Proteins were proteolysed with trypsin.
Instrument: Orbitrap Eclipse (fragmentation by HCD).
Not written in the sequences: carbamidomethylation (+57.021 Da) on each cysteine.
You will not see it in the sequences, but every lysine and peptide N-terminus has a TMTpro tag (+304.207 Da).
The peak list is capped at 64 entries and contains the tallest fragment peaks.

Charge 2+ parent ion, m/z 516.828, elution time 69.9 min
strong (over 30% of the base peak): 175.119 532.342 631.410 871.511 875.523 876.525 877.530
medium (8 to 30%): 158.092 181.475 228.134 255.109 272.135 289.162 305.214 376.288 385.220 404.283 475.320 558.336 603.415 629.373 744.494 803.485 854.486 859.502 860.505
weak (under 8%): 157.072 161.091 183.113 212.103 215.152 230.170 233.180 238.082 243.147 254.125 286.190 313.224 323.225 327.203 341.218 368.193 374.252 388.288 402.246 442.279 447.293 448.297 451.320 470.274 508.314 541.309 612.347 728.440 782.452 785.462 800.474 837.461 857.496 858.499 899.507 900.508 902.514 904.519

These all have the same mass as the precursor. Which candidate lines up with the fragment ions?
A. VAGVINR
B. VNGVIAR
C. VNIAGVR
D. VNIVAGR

A fits best. The number of matched b and y ions is 10 for A, 3 for B, 5 for C and 5 for D.

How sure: 0.99
Marked peaks:
158.09 → y1-NH3
175.12 → y1
228.13 → internal AGV
272.14 → y2-NH3
289.16 → y2
305.21 → whole tag
327.20 → internal VIN
341.22 → internal AGVI
376.29 → a1
385.22 → y3-NH3
402.25 → y3
404.28 → b1
475.32 → b2
508.31 → prec-NH3++
532.34 → b3
541.31 → y5-NH3
558.34 → y5
603.42 → a4
612.35 → y6-NH3
629.37 → y6
631.41 → b4
744.49 → b5